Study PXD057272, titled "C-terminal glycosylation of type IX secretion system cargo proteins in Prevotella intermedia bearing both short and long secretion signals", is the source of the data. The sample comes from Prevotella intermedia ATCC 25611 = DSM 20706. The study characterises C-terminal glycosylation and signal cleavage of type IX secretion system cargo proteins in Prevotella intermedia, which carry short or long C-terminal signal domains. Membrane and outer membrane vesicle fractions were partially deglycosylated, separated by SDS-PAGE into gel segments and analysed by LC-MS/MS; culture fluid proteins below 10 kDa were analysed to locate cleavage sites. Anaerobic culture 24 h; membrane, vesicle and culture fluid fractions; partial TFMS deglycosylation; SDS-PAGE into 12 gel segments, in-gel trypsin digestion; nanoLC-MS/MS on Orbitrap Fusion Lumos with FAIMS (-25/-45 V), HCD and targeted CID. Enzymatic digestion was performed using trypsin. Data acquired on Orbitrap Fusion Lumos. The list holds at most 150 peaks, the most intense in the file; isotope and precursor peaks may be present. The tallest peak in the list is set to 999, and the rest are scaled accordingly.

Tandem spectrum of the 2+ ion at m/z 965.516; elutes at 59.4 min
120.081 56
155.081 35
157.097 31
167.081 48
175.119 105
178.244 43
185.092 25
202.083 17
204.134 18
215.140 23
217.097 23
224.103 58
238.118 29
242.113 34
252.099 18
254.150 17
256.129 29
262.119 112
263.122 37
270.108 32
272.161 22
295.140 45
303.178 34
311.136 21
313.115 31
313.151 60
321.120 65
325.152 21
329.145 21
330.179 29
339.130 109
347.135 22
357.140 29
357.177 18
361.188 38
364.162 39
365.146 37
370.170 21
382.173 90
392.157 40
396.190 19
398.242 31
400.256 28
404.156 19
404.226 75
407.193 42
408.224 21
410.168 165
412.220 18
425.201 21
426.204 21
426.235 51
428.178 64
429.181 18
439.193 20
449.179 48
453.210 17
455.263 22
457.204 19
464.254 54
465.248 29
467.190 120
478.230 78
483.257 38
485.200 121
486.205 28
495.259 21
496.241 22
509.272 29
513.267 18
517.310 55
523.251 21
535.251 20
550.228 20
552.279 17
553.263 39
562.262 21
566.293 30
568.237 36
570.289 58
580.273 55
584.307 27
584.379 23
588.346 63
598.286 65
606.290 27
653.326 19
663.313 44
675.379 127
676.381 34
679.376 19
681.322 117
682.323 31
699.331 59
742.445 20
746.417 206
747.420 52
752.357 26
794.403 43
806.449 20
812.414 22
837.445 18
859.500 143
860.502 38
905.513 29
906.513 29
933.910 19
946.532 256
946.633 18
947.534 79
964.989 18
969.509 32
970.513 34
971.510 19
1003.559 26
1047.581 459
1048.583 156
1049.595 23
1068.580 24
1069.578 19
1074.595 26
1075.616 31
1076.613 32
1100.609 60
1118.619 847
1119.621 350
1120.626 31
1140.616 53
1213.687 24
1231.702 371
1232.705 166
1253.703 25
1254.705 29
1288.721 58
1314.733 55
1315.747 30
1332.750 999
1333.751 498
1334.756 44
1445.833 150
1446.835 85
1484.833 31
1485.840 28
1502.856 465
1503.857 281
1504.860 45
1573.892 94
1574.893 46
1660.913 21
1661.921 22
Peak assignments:
175.119,y1 +R
303.178,y2 +Q
404.226,y3 +T
517.310,y4 +L
588.346,y5 +A
675.379,y6 +S
746.417,y7 +A
859.500,y8 +I
946.532,y9 +S
1047.581,y10 +T
1118.619,y11 +A
1231.702,y12 +I
1332.750,y13 +T
1445.833,y14 +I
1502.856,y15 +G
1573.892,y16 +A
1660.913,y17 +S
270.108,b3 +DGP
357.140,b4 +S
428.178,b5 +A
485.200,b6 +G
598.286,b7 +I
699.331,b8 +T
812.414,b9 +I
1100.609,y11-H2O
1213.687,y12-H2O
1314.733,y13-H2O
1484.833,y15-H2O
252.099,b3-H2O
339.130,b4-H2O
410.168,b5-H2O
467.190,b6-H2O
580.273,b7-H2O
681.322,b8-H2O
794.403,b9-H2O
242.113,a3
329.145,a4
457.204,a6
570.289,a7
155.081,internal GP
157.097,internal PS-CO
167.081,internal PS-H2O
185.092,internal PS
215.140,internal IT
238.118,internal PSA-H2O
254.150,internal GIT-H2O
256.129,internal PSA
272.161,internal GIT
313.151,internal GPSA
426.235,internal PSAGI
429.181,b5 isotope
486.205,b6 isotope
676.381,y6 isotope
682.323,b8-H2O isotope
747.420,y7 isotope
860.502,y8 isotope
947.534,y9 isotope
1048.583,y10 isotope
1049.595,y10 2nd isotope
1119.621,y11 isotope
1120.626,y11 2nd isotope
1232.705,y12 isotope
1315.747,y13-H2O isotope
1333.751,y13 isotope
1334.756,y13 2nd isotope
1446.835,y14 isotope
1485.840,y15-H2O isotope
1503.857,y15 isotope
1504.860,y15 2nd isotope
1574.893,y16 isotope
1661.921,y17 isotope
Best hit: DGPSAGITIATSIASALTQR, high
Mods: none | Elemental formula: C81H140N24O30 | Theoretical neutral mass: 1929.0167 Da | Intensity explained: 77% | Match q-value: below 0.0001 | Taxon: Prevotella intermedia | Measured neutral mass: 1929.017 Da | Order taken from the database: D1-P3
Probably mixed in: FNVSNLLAVYGTAIM(+15.99)LGK (2+, m/z 964.02): y2 204.134, b2 262.119, b3 361.188, y4 464.254, b5 562.262, y8 806.449, y9 969.509, y10 1068.580